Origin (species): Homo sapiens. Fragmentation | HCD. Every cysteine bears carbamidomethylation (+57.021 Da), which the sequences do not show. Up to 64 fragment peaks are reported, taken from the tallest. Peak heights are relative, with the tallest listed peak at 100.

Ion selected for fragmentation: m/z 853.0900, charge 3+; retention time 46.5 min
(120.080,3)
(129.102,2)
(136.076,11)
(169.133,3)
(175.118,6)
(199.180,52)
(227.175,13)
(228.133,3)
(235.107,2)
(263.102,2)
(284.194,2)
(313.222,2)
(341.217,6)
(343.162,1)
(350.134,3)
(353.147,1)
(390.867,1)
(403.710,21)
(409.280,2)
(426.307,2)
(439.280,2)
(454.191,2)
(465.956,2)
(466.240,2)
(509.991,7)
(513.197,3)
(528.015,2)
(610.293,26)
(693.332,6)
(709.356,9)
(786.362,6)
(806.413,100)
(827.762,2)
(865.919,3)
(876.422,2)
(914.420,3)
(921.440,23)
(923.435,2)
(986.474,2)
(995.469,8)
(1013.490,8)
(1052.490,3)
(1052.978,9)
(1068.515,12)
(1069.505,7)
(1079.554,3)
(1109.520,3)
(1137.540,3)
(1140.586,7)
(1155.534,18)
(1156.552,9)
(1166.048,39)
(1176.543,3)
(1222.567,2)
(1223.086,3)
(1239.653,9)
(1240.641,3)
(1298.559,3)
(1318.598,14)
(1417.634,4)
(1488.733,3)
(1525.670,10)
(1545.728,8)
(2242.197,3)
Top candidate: IIGGLDEEGKGAVYSFDPVGSYQR, probability 99%
Chemical formula: C114H173N29O38; Protein match: Proteasome subunit beta type-1 (PSMB1, P20618); Protein's organism: Homo sapiens
Identified fragments:
(120.080,3) (imm. F)
(129.102,2) (?)
(136.076,11) (imm. Y)
(169.133,3) (?)
(175.118,6) (y1)
(199.180,52) (a2)
(227.175,13) (b2)
(228.133,3) (int. IGG)
(235.107,2) (int. SF)
(263.102,2) (int. FD)
(284.194,2) (b3)
(313.222,2) (a4)
(341.217,6) (b4)
(343.162,1) (int. GGLD)
(350.134,3) (int. SFD)
(353.147,1) (?)
(390.867,1) (?)
(403.710,21) (y7(2+))
(409.280,2) (?)
(426.307,2) (?)
(439.280,2) (?)
(454.191,2) (?)
(465.956,2) (?)
(466.240,2) (y3)
(509.991,7) (?)
(513.197,3) (int. YSFD)
(528.015,2) (?)
(610.293,26) (y5)
(693.332,6) (?)
(709.356,9) (y6)
(786.362,6) (?)
(806.413,100) (y7)
(827.762,2) (?)
(865.919,3) (y16(2+))
(876.422,2) (b17(2+))
(914.420,3) (?)
(921.440,23) (y8)
(923.435,2) (?)
(986.474,2) (y18-NH3(2+))
(995.469,8) (?)
(1013.490,8) (?)
(1052.490,3) (y19(2+))
(1052.978,9) (?)
(1068.515,12) (y9)
(1069.505,7) (?)
(1079.554,3) (?)
(1109.520,3) (?)
(1137.540,3) (y21(2+))
(1140.586,7) (b12)
(1155.534,18) (y10)
(1156.552,9) (?)
(1166.048,39) (y22(2+))
(1176.543,3) (?)
(1222.567,2) (y23(2+))
(1223.086,3) (?)
(1239.653,9) (b13)
(1240.641,3) (?)
(1298.559,3) (?)
(1318.598,14) (y11)
(1417.634,4) (?)
(1488.733,3) (y13)
(1525.670,10) (?)
(1545.728,8) (y14)
(2242.197,3) (?)